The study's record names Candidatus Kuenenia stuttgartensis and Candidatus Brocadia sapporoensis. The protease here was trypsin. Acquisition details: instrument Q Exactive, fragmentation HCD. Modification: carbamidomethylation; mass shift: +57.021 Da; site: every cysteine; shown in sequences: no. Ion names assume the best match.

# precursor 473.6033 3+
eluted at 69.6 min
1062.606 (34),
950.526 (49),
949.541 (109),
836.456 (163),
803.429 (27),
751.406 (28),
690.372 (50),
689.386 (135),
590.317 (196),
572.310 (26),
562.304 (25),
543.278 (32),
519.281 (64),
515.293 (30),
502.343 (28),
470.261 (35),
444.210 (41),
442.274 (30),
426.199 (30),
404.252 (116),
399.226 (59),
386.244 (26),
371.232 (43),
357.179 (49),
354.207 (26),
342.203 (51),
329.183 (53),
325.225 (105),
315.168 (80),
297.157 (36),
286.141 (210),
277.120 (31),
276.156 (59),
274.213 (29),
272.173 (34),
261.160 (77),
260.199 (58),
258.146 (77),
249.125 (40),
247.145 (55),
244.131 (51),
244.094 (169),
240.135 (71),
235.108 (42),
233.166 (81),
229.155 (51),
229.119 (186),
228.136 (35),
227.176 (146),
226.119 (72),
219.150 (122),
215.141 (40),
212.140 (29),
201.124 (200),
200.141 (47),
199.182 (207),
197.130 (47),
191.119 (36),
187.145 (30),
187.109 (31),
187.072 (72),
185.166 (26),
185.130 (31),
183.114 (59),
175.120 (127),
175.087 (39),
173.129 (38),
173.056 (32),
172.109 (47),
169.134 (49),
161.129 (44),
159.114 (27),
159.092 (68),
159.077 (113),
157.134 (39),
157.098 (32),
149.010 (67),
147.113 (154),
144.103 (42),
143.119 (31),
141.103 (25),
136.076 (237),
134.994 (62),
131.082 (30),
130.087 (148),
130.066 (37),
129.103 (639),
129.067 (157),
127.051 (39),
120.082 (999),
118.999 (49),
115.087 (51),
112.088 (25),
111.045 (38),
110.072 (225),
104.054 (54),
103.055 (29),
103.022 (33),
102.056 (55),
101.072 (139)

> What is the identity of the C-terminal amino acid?
Lysine, K.

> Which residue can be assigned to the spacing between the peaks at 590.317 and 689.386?
A residue mass of 99.068, that of valine (V), matches the observed gap of 99.069.

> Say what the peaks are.
| m/z | ion |
|---|---|
| 147.113 | y1 |
| 276.156 | y2 |
| 404.252 | y3 |
| 519.281 | y4 |
| 590.317 | y5 |
| 689.386 | y6 |
| 836.456 | y7 |
| 949.541 | y8 |
| 129.067 | b2 |
| 244.094 | b3 |
| 357.179 | b4 |
| 470.261 | b5 |
| 129.103 | y1-H2O |
| 130.087 | y1-NH3 |
| 258.146 | y2-H2O |
| 386.244 | y3-H2O |
| 572.310 | y5-H2O |
| 101.072 | a2 |
| 329.183 | a4 |
| 286.141 | GDL internal |
| 315.168 | ADK internal |
| 342.203 | DLL internal |
| 399.226 | GDLL internal |
| 444.210 | ADKE internal |
| 102.056 | immonium E |
| 120.082 | immonium F |

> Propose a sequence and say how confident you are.
AGDLLLFVADKEK
Confidence: very high, 99%
Alternative assignments: -

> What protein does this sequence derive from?
Aspartate--tRNA(Asp/Asn) ligase (aspS, Q1PXT3, Kuenenia stuttgartiensis), residues 390 to 402.